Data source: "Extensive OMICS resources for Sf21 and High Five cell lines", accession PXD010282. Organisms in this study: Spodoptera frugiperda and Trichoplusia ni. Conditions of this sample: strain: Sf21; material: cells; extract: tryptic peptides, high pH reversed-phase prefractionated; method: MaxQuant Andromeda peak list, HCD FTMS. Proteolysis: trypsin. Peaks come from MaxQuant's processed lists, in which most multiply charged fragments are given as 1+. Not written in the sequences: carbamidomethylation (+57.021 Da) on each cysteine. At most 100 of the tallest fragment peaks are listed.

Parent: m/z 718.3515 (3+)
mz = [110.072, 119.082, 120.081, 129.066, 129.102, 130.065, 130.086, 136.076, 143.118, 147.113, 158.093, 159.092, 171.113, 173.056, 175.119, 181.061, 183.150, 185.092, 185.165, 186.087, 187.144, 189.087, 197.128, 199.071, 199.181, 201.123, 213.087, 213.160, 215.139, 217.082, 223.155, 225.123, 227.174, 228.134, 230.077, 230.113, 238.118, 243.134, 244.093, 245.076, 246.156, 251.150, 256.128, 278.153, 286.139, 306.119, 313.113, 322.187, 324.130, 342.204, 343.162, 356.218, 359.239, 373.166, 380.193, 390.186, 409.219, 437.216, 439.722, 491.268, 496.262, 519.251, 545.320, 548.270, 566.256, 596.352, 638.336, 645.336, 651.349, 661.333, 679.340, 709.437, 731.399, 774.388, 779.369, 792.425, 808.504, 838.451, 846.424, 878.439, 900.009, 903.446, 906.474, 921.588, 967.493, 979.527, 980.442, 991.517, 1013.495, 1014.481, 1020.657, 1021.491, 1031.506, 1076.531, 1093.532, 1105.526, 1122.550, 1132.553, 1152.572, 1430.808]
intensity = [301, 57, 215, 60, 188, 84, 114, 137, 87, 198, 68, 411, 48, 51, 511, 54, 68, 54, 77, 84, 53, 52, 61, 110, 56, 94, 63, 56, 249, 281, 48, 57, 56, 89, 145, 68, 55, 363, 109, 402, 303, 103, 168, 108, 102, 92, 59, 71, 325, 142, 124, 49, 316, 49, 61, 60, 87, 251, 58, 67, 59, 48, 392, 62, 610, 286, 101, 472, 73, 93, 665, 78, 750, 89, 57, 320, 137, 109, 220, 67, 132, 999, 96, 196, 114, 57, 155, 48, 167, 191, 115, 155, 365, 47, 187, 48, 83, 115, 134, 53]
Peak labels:
175.119  y1
246.156  y2
359.239  y3
545.320  y4
731.399  y5
846.424  y6
903.446  y7
1031.506  y8
1132.553  y9
324.130  b3
437.216  b4
566.256  b5
679.340  b6
792.425  b7
906.474  b8
1021.491  b9
1122.550  b10
158.093  y1-NH3
1013.495  y8-H2O
1014.481  y8-NH3
306.119  b3-H2O
661.333  b6-H2O
1105.526  b10-NH3
409.219  a4
651.349  a6
173.056  internal GD
186.087  internal QG
189.087  internal DT-CO
199.071  internal DT-H2O
199.181  internal IL-CO
215.139  internal LE-CO
217.082  internal DT
223.155  internal HL-CO
225.123  internal LE-H2O
227.174  internal IL
228.134  internal LN
230.077  internal ND
230.113  internal TQ
243.134  internal LE
251.150  internal HL
343.162  internal LND
356.218  internal LEI
373.166  internal WW
380.193  internal EHL
110.072  imm. H
159.092  imm. W
First choice: GEHLEILNDTQGDWWLAR, probability 0.99
Chemical formula: C96H141N27O30
Monoisotopic mass: 2152.0338 Da
Precursor error: -0.5 ppm
Matched intensity: 63%
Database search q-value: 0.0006
Measured neutral mass: 2152.033 Da